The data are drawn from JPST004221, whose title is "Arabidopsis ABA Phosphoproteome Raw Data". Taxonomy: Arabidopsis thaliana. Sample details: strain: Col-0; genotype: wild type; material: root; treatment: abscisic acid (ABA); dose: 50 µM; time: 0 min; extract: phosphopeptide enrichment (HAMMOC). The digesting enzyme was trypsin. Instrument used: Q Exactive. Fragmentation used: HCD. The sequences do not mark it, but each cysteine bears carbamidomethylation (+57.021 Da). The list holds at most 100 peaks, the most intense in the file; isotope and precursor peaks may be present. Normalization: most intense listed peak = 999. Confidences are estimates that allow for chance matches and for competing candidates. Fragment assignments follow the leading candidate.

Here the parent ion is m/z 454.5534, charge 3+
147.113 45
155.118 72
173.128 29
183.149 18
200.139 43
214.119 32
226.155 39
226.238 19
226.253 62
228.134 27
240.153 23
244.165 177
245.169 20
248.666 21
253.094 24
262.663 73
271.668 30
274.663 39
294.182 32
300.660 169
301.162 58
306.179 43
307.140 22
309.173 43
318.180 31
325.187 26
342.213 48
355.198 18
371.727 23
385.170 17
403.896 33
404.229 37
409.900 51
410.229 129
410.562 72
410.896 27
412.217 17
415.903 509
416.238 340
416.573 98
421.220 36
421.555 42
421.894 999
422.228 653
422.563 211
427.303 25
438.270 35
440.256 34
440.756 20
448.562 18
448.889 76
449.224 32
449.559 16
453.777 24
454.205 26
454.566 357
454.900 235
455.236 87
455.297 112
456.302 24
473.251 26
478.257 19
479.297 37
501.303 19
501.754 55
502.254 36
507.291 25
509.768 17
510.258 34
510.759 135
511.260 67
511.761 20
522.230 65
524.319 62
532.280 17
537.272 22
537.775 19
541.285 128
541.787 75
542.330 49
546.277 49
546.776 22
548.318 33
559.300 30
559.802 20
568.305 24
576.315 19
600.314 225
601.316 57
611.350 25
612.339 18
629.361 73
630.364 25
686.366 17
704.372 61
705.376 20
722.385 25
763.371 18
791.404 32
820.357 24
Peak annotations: 147.113 -> y(1), 226.155 -> y(2)-H2O, 244.165 -> y(2), 245.169 -> y(2) isotope, 253.094 -> a(2), 306.179 -> y(5)-H2O++, 355.198 -> y(3)-H2O, 371.727 -> y(6)++, 385.170 -> b(4)-H3PO4, 421.894 -> parent-H3PO4+++, 422.228 -> parent-H3PO4+++ isotope, 422.563 -> parent-H3PO4+++ 2nd isotope, 440.256 -> y(7)++, 440.756 -> y(7)++ isotope, 501.303 -> y(4), 510.759 -> b(9)-H3PO4++, 511.260 -> b(9)-H3PO4++ isotope, 511.761 -> b(9)-H3PO4++ 2nd isotope, 522.230 -> b(5)-H3PO4, 532.280 -> y(9)-H2O++, 541.285 -> y(9)++, 541.787 -> y(9)++ isotope, 611.350 -> y(5)-H2O, 612.339 -> y(5)-NH3, 629.361 -> y(5), 630.364 -> y(5) isotope, 763.371 -> b(7)-H3PO4
Call: S(+79.97)LSDHIQKEPK, probability 0.95
Modifications: phosphorylation on S1 | Formula: C55H93N16O22P | Precursor mass error: -0.3 ppm | Bonds covered: 7 of 10 | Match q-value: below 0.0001 | Precursor neutral mass: 1360.638 Da | Residues the ladder does not order: S1-L2, S3-D4, K8-E9